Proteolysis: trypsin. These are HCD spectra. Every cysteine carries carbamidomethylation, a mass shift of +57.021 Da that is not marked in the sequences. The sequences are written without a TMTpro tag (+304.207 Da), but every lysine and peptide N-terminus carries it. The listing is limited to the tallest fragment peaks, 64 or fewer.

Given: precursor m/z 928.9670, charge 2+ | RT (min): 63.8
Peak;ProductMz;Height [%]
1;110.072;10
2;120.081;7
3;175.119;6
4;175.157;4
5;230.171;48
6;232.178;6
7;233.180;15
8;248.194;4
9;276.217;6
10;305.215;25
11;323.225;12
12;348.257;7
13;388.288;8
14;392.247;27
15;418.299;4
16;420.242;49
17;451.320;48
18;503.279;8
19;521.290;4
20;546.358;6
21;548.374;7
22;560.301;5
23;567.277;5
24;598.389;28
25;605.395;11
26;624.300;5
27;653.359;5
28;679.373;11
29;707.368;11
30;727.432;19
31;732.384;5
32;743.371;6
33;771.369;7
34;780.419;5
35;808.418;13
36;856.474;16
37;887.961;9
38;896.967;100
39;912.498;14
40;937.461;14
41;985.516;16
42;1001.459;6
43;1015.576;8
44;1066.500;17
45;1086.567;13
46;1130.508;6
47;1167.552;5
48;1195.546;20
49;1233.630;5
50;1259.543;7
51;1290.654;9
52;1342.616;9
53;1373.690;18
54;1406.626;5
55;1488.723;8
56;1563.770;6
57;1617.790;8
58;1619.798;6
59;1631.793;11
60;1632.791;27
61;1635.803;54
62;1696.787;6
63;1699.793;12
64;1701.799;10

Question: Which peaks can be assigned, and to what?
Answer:
451.320: y1 +K
598.389: y2 +F
727.432: y3 +E
856.474: y4 +E
985.516: y5 +E
1086.567: y6 +T
1233.630: y7 +F
1290.654: y8 +G
420.242: b1 +D
567.277: b2 +M[+15.9949]
624.300: b3 +G
771.369: b4 +F
1001.459: b6 +TE
1130.508: b7 +E
1259.543: b8 +E
1373.690: y9-CH4SO
503.279: b2-CH4SO
560.301: b3-CH4SO
707.368: b4-CH4SO
808.418: b5-CH4SO
937.461: b6-CH4SO
1066.500: b7-CH4SO
1195.546: b8-CH4SO
1342.616: b9-CH4SO
392.247: a1
743.371: a4
896.967: prec-CH4SO++
120.081: immonium F
305.215: tag ion

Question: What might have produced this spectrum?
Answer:
1) DM[+15.9949]GFTEEEFK, 99%

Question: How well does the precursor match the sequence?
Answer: The calculated m/z equals 928.9652; accordingly, the error equals +1.9 ppm.

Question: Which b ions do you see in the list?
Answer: b1, b2, b3, b4, b6, b7 and b8.

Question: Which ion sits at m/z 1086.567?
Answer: m/z 1086.567 is labelled y6, which refers to the last 6 residues (TEEEFK), charge 1+.